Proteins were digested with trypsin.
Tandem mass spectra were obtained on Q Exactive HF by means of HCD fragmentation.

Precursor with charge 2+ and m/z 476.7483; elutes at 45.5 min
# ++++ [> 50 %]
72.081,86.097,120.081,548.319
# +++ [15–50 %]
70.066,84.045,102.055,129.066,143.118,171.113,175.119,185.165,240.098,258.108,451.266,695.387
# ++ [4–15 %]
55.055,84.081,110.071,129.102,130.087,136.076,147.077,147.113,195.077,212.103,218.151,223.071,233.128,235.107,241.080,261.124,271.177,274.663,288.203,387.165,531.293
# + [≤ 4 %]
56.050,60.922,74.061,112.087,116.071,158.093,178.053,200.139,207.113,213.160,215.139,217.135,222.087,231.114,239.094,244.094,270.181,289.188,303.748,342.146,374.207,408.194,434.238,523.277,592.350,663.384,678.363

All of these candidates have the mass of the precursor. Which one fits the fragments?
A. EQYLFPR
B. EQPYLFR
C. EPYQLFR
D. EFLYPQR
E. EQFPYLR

E

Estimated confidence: 99%
Fragment ions:
| m/z | ion |
|---|---|
| 70.066 | imm. P |
| 84.045 | imm. E-H2O |
| 86.097 | imm. L/I |
| 102.055 | a1 |
| 112.087 | imm. R-NH3 |
| 120.081 | imm. F |
| 136.076 | imm. Y |
| 158.093 | y1-NH3 |
| 175.119 | y1 |
| 233.128 | internal PY-CO |
| 240.098 | b2-H2O |
| 241.080 | b2-NH3 |
| 258.108 | b2 |
| 261.124 | internal PY |
| 271.177 | y2-NH3 |
| 274.663 | y4^2 |
| 288.203 | y2 |
| 374.207 | internal PYL |
| 387.165 | b3-H2O |
| 408.194 | internal FPY |
| 434.238 | y3-NH3 |
| 451.266 | y3 |
| 531.293 | y4-NH3 |
| 548.319 | y4 |
| 678.363 | y5-NH3 |
| 695.387 | y5 |